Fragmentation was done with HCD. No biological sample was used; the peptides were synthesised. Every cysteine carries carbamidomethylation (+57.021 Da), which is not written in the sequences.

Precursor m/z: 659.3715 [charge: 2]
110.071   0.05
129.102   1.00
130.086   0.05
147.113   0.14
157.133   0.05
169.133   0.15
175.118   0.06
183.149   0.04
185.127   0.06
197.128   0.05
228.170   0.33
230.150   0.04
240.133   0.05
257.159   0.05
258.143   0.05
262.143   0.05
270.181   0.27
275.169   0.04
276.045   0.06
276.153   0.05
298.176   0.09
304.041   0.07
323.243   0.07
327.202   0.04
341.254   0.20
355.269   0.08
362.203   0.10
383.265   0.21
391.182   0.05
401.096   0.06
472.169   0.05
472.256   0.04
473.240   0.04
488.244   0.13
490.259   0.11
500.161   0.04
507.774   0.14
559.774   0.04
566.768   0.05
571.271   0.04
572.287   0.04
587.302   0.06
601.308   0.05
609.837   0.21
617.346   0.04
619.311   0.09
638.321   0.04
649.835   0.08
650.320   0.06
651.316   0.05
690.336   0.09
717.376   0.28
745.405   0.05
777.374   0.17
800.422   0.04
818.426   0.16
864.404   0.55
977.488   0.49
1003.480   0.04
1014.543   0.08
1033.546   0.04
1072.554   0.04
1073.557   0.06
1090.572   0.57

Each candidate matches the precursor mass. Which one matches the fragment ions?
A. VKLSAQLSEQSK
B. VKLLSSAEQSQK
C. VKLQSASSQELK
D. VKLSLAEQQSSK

Which one? B, VKLLSSAEQSQK. Per candidate, the matched b and y ions number 7 for A, 12 for B, 6 for C and 7 for D.

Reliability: very strong
Matched peaks: 147.113 -> y1+ | 275.169 -> y2+ | 362.203 -> y3+ | 490.259 -> y4+ | 690.336 -> y6+ | 777.374 -> y7+ | 864.404 -> y8+ | 977.488 -> y9+ | 1090.572 -> y10+ | 609.837 -> y11++ | 228.170 -> b2+ | 341.254 -> b3+ | 129.102 -> y1-H2O+ | 130.086 -> y1-NH3+ | 257.159 -> y2-H2O+ | 258.143 -> y2-NH3+ | 472.256 -> y4-H2O+ | 473.240 -> y4-NH3+ | 1072.554 -> y10-H2O+ | 323.243 -> b3-H2O+ | 355.269 -> internal KLL